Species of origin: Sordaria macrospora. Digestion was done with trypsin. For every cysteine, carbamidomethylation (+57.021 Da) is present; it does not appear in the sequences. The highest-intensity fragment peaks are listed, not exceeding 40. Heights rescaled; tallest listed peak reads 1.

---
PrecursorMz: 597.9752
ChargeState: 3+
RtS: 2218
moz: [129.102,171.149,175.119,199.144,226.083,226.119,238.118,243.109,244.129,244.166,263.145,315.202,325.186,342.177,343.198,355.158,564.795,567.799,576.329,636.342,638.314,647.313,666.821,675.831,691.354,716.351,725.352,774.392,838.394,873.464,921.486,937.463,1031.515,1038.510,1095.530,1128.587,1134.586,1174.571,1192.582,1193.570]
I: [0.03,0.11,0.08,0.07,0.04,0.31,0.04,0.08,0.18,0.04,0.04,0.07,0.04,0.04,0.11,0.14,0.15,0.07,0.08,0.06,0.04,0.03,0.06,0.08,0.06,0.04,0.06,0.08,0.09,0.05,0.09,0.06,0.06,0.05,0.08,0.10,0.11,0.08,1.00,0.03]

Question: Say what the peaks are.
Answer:
175.119  y1 +R
576.329  y4 +LCK
691.354  y5 +D
838.394  y6 +M[Oxidation]
937.463  y7 +V
1038.510  y8 +T
1095.530  y9 +G
1192.582  y10 +P
647.313  y11++ +T
675.831  y12++ +G
244.129  b3 +GSV
343.198  b4 +V
774.392  y6-CH4SO
873.464  y7-CH4SO
1128.587  y10-CH4SO
1174.571  y10-H2O
638.314  y11-H2O++
666.821  y12-H2O++
716.351  y13-H2O++
226.119  b3-H2O
325.186  b4-H2O
315.202  a4
171.149  internal VV-CO
199.144  internal VV

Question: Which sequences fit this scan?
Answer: GSVVVGTPGTVM[Oxidation]DLCKR (0.99)

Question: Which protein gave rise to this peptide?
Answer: RNA helicase (SMACR_03227, A0A8S8ZZ79), residues 193 to 209.

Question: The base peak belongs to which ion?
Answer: m/z: 1192.582 | Ion: y10 | Description: the last 10 residues (PGTVMDLCKR), charge 1+